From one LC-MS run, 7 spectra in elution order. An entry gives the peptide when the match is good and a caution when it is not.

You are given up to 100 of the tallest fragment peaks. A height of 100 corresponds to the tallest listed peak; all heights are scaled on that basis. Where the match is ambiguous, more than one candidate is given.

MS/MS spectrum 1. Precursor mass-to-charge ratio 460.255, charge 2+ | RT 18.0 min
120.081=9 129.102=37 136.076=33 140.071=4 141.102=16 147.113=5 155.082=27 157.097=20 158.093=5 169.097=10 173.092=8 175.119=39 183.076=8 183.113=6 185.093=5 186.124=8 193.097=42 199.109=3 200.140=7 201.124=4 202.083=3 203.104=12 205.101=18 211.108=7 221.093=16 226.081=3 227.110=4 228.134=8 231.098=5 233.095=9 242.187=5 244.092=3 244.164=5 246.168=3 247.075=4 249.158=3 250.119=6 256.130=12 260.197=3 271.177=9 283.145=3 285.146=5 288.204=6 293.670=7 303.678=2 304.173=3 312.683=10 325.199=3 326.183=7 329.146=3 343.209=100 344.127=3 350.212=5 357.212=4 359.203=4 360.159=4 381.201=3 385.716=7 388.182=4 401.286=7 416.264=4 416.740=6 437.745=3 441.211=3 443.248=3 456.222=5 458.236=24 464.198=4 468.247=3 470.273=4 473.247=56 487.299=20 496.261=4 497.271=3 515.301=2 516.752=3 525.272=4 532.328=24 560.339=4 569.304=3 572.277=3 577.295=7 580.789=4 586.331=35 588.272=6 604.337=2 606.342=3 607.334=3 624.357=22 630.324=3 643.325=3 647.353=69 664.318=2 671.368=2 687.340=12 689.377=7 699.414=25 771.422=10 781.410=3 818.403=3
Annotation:
y1 +R 175.119
y3 +PA 343.209
y4 +D 458.236
y5 +K 586.331
y5++ 293.670
y6 +L 699.414
y6++ 350.212
b2 +GY 221.093
b5 +LKD 577.295
y1-NH3 158.093
y3-H2O 325.199
y3-NH3 326.183
y4-NH3 441.211
y5-NH3 569.304
a2 193.097
internal LKD 357.212
Imm-Y 136.076
Possible peptides:
#1 GYLKDPAR (80%)

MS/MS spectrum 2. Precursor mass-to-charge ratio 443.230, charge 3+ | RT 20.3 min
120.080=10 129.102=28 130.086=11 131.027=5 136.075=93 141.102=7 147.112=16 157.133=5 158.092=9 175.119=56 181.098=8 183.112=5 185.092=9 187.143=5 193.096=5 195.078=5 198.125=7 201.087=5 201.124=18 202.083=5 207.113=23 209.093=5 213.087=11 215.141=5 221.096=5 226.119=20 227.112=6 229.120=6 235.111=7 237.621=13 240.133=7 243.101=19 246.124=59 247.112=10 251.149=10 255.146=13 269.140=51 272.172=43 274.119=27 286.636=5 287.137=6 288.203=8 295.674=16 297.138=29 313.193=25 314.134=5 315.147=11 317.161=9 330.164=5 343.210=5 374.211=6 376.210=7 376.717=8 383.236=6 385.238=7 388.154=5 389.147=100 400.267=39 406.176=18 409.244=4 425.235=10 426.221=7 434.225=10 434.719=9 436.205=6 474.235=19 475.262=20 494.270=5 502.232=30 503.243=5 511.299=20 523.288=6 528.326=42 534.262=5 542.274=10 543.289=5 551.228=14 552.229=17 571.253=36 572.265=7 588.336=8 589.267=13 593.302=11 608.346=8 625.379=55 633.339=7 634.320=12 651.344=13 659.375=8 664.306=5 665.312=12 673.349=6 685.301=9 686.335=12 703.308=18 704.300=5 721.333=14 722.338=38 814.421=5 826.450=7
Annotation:
y1 +R 175.119
y2 +P 272.172
y3 +K 400.267
y4 +Q 528.326
y5 +P 625.379
y5++ 313.193
y7 +SN 826.450
b3 +QYD(-h2o) 389.147
b4 +I 502.232
b5 +S 589.267
b6 +N 703.308
y1-NH3 158.092
y2-NH3 255.146
y3-NH3 383.236
y4-NH3 511.299
b2-H2O 274.119
b5-H2O 571.253
b6-H2O 685.301
a4 474.235
internal IS-H2O 183.112
internal PQ-CO 198.125
internal IS 201.124
internal SN 202.083
internal PQ 226.119
Imm-Y 136.075
Possible peptides:
#1 QYD(-h2o)ISNPQKPR (80%)
#2 QYDIS(-h2o)NPQKPR (5%)
Positional isomers that this scan does not fully resolve.

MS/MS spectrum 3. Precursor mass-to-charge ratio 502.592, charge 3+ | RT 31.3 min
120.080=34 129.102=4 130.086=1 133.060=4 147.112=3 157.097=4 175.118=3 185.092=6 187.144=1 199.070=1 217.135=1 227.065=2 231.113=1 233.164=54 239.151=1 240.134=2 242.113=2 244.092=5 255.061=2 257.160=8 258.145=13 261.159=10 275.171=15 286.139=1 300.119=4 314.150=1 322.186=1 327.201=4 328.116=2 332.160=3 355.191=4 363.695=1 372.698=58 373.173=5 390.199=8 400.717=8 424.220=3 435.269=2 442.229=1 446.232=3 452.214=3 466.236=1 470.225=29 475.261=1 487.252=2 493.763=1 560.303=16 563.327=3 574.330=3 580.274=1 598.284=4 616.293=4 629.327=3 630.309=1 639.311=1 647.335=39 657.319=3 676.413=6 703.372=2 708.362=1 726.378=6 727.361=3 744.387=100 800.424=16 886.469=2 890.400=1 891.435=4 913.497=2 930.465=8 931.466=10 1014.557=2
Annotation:
y1 +R 175.118
y3 +K(cam)D 475.261
y4 +V 574.330
y5 +E 703.372
y6 +P 800.424
y6++ 400.717
y8 +TL 1014.557
b2 +DQ 244.092
b2-NH3 227.065
b11-H2O++ 657.319
Imm-F 120.080
Possible peptides:
#1 DQFTTLPEVK(cam)DR (40%)

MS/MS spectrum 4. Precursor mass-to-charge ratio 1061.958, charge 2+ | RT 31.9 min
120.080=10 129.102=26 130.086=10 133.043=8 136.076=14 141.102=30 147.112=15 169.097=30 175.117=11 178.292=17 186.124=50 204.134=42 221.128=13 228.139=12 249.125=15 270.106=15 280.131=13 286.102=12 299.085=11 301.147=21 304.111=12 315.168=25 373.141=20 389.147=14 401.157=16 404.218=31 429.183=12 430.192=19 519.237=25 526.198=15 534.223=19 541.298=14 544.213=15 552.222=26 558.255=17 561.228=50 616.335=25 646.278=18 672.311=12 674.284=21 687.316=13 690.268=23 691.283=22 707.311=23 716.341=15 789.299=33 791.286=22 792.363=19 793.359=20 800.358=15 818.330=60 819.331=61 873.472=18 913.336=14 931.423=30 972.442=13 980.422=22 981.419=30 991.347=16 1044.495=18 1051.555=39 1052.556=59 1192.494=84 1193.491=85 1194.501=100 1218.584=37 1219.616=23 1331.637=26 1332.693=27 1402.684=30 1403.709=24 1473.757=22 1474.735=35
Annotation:
y1 +K 147.112
y2 +G 204.134
y4 +AE 404.218
y5 +D 519.237
y7 +C(cam)I 792.363
y9 +GM 980.422
y11 +PD 1192.494
b4 561.228
b5 +E 690.268
b6 +Q 818.330
b7 +I 931.423
y1-H2O 129.102
y1-NH3 130.086
y2-H2O 186.124
y3-H2O 315.168
b3-NH3 429.183
b4-NH3 544.213
internal PDG 270.106
internal C(cam)ID 389.147
internal EK(cam)D 430.192
internal K(cam)DEQ 558.255
Imm-C(cam) 133.043
b6 13C 819.331
y11 13C 1193.491
y11 13C2 1194.501
Possible peptides:
#1 MEK(cam)DEQIPDGMC(cam)IDAEGK (60%)
#2 (cam)-MEKDEQIPDGMC(cam)IDAEGK (10%)
Positional isomers that this scan does not fully resolve.

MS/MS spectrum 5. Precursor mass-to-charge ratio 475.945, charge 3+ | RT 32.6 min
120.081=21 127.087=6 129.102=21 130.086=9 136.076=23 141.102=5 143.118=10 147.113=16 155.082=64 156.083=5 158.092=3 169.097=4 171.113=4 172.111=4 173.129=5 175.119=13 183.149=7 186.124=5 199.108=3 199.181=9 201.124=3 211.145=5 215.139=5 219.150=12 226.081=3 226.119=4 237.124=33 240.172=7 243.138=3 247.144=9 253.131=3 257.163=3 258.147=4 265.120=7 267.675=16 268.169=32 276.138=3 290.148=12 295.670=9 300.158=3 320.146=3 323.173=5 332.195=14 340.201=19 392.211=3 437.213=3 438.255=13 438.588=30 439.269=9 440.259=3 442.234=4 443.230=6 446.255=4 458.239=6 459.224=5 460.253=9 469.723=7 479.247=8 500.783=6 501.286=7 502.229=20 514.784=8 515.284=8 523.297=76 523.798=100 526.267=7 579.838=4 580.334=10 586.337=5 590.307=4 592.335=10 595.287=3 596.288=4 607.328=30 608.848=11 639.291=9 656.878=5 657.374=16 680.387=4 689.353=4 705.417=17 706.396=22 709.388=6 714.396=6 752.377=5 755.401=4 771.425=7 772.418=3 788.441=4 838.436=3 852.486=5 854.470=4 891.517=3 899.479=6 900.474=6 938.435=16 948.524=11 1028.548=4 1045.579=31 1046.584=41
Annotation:
y1 +K 147.113
y3 +GQ 332.195
y4 +Q 460.253
y5 +F 607.328
y6 +V 706.396
y7 +K(cam) 891.517
y7++ 446.255
y8 +G 948.524
y9 +P 1045.579
y9++ 523.297
y10++ +L 579.838
y12++ +PG 656.878
y12+++ 438.255
b2 +IP 211.145
b3 +G 268.169
y1-H2O 129.102
y1-NH3 130.086
y2-H2O 257.163
y2-NH3 258.147
y4-NH3 443.230
y6-NH3 689.353
y9-NH3 1028.548
y9-NH3++ 514.784
a2 183.149
a3 240.172
internal PGK(cam) 340.201
internal PGK(cam)V 439.269
internal PGK(cam)VF 586.337
internal PGK(cam)VFQ 714.396
Imm-F 120.081
y9-NH3++ 13C 515.284
y9 13C 1046.584
Possible peptides:
#1 IPGLPGK(cam)VFQGQK (75%)

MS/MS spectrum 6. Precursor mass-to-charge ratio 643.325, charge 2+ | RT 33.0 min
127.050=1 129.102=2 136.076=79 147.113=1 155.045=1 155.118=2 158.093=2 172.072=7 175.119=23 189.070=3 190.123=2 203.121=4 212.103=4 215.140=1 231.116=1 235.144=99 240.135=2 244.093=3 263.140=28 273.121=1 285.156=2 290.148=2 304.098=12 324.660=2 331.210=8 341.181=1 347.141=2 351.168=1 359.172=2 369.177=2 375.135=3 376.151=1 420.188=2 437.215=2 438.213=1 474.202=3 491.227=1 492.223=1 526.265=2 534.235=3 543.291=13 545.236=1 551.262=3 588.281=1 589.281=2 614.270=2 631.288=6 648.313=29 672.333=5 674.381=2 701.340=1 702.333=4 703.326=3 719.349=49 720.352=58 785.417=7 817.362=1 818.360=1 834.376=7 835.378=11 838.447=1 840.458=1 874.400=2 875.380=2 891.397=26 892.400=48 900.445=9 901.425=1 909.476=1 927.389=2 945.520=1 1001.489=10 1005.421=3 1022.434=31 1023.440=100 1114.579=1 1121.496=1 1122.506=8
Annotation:
y1 +R 175.119
y3 +GV 331.210
y5 +PN(deam) 543.291
y6 +E 672.333
y7 +L 785.417
y8 +D 900.445
y9 +T 1001.489
y10 +L 1114.579
b2 +GN 172.072
b3 +L 285.156
y1-NH3 158.093
y5-NH3 526.265
b2-NH3 155.045
b4-NH3 369.177
Possible peptides:
#1 GNLTDLEPN(deam)GVR (85%)
Order taken from the database: G1-N2, P8-N9, G10-V11

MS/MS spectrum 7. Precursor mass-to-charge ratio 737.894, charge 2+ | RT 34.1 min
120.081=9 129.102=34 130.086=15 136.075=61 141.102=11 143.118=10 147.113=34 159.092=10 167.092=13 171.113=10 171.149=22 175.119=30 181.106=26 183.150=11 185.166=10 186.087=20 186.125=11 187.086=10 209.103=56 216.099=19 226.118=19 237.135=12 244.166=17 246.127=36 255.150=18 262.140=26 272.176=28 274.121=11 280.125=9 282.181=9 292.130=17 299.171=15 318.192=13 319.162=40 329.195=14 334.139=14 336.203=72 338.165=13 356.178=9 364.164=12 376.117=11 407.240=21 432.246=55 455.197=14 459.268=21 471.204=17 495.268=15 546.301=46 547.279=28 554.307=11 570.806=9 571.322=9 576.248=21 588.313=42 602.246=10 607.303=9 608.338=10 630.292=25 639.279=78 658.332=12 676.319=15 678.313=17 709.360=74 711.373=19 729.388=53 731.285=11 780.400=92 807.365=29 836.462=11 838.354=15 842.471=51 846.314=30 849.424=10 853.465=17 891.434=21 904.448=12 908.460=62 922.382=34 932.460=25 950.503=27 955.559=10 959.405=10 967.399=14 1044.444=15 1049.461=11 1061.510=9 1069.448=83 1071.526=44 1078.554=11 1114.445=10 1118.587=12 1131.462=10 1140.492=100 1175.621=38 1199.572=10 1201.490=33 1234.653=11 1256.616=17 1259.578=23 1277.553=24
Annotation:
y1 +K 147.113
y2 +P 244.166
y4 +GH(cam) 495.268
y7 +DLL 836.462
y8 +N 950.503
y9 +Q 1078.554
y10 +P 1175.621
y10++ 588.313
y1-H2O 129.102
y1-NH3 130.086
b7-H2O 849.424
b10-H2O++ 607.303
a2 272.176
p-NH3++ 729.388
Imm-W 159.092
Possible peptides:
#1 WLPQNDLLGH(cam)PK (20%)
#2 WIPQNDLLGH(cam)PK (20%)
These differ only by I and L, which have the same mass.

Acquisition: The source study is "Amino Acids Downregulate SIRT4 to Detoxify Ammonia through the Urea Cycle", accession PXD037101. Sample species: Mus musculus. The study asks how amino acids regulate ammonia removal and shows that SIRT4 removes lysine carbamylation from ornithine transcarbamylase (OTC K307) to inactivate it. These two runs are carbamyl-lysine-enriched peptide analyses of mouse liver, used to screen for carbamylated proteins. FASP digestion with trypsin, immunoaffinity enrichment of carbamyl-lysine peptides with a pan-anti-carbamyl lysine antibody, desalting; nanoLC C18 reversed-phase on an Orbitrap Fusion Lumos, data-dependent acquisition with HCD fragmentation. Sample details: material: liver; extract: carbamyl-lysine peptide immunoenrichment. Enzyme used for proteolysis: trypsin. Acquisition details: instrument Orbitrap Fusion Lumos, fragmentation HCD.